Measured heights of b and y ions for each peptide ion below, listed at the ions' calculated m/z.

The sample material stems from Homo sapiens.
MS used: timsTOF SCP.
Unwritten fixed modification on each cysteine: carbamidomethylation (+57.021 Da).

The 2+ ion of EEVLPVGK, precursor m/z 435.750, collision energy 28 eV
204.134 550 y2+
259.092 461 b2+
303.203 199 y3+
358.161 364 b3+
400.255 999 y4+
471.245 406 b4+
513.340 487 y5+
568.298 364 b5+
612.408 432 y6+
741.451 195 y7+

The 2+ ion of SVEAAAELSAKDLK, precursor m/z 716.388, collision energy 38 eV
375.224 999 y3+
503.319 644 y4+
529.262 756 b6+
658.304 476 b7+
858.420 579 b9+
974.552 430 y9+
1045.589 924 y10+

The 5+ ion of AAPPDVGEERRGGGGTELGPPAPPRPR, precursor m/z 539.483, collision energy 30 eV
240.134 391 b3+
311.693 590 y5++
395.738 313 y7++
444.264 644 y8++
472.775 879 y9++
525.326 307 y4+
529.317 999 y10++
622.378 421 y5+
790.468 277 y7+
1022.490 415 b10+